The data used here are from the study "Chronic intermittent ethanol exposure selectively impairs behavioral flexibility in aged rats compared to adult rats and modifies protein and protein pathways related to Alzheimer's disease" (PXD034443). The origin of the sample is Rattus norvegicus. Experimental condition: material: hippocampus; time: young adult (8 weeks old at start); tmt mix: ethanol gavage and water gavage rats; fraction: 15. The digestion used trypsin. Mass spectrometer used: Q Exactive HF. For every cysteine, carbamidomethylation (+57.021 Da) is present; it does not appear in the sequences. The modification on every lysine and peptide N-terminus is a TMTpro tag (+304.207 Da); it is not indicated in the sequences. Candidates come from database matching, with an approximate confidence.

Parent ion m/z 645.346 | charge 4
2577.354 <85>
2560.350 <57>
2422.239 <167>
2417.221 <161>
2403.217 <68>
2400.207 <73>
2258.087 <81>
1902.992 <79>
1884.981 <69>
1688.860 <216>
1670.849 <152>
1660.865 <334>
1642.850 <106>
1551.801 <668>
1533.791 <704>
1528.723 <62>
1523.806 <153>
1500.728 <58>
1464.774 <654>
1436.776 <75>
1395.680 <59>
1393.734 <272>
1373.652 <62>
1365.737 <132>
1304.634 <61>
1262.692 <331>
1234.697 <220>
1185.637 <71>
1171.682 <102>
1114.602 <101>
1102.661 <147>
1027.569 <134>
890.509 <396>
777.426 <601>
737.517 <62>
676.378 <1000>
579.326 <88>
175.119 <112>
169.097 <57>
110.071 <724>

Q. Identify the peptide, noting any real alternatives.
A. KHNNCMASHLTPAVYAR (prob. 99%)

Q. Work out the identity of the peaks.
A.
y6 676.38
imm H 110.07
b8-H2O 1533.79
b8 1551.80
b7 1464.77
y7 777.43
y8 890.51
a9 1660.87
b5 1262.69
b6 1393.73
a5 1234.70
b9 1688.86
a8 1523.81
b9-H2O 1670.85
b4 1102.66
y9 1027.57
a6 1365.74
y1 175.12
y10 1114.60
y5 579.33
b11 1902.99
a7 1436.78
y11 1185.64
b11-H2O 1884.98
b1 737.52
int PA 169.10

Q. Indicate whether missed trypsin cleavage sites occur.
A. The peptide has 1, after K1.